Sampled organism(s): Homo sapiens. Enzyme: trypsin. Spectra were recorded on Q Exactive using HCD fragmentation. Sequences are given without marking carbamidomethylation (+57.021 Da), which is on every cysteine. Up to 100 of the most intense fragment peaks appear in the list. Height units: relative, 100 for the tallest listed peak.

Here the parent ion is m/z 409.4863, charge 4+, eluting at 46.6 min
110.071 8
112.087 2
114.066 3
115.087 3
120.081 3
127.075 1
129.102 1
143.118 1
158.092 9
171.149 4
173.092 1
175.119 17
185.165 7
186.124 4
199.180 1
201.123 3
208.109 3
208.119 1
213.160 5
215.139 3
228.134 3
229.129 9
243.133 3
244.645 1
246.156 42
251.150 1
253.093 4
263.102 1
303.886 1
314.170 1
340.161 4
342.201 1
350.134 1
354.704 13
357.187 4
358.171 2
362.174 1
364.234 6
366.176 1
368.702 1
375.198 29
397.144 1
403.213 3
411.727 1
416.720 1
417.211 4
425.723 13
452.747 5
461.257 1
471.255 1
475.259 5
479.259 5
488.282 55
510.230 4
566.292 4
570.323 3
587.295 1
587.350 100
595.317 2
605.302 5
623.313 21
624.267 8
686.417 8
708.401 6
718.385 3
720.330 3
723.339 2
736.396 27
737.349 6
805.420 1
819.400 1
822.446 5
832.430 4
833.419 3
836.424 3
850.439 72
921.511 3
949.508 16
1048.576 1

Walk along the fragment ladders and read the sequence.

A neutral mass of 1633.916 Da follows from the precursor at m/z 409.4863 with charge 4+.

The y series is read from the C-terminus and starts from water plus a proton (19.018):
y1 175.119: +156.101 = R
y2 246.156: +71.037 = A
y3 375.198: +129.042 = E
y4 488.282: +113.084 = L/I
y5 587.350: +99.068 = V
y6 686.417: +99.067 = V
Subtract the last y ion from the whole peptide (MH+): 948.51 = residues not identified by this step

b fragments, read from the N-terminus, starting with one proton (1.007):
b? 364.234: +363.227 = residues not identified by this step
b? 479.259: +115.025 = D
b? 566.292: +87.033 = S
b? 623.313: +57.021 = G
b? 736.396: +113.083 = L/I
b? 850.439: +114.043 = N
b? 949.508: +99.069 = V
b? 1048.576: +99.068 = V

Reading, N- to C-terminus: [363.227]DSGLNVVVLEAR (unresolved stretches are given as masses). L stands for leucine or isoleucine, which have the same mass.

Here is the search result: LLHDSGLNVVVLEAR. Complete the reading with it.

LLH accounts for the 363.227 gap (calc. 363.227).
Calculated mass 1633.915 Da; observed 1633.916 Da.

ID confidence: confident, 99%
Peaks accounted for:
ion	m/z
y5	587.350
b8	850.439
y4	488.282
y2	246.156
y3	375.198
b7	736.396
b6	623.313
y1	175.119
b9	949.508
b8(2+)	425.723
y1-NH3	158.092
y2-NH3	229.129
y6	686.417
immonium H	110.071
internal-VL-CO	185.165
b3	364.234
a7	708.401
b6-H2O	605.302
a8	822.446
b9(2+)	475.259
internal-VL	213.160
b4	479.259
b8-H2O	832.430
internal-HD	253.093
b8-NH3(2+)	417.211
b5	566.292
y3-H2O	357.187
b7-H2O	718.385
b8-NH3	833.419
internal-LE-CO	215.139
y5-NH3	570.323
internal-LE	243.133
internal-LN	228.134
a9	921.511
y3-NH3	358.171
immonium R-NH3	112.087
a6	595.317
y4-NH3	471.255
b7(2+)	368.702
a2	199.180
b8-H2O(2+)	416.720
internal-VLE	342.201
internal-LHD	366.176
b10	1048.576
y4(2+)	244.645
internal-HDSG	397.144
internal-LH	251.150
internal-LEA	314.170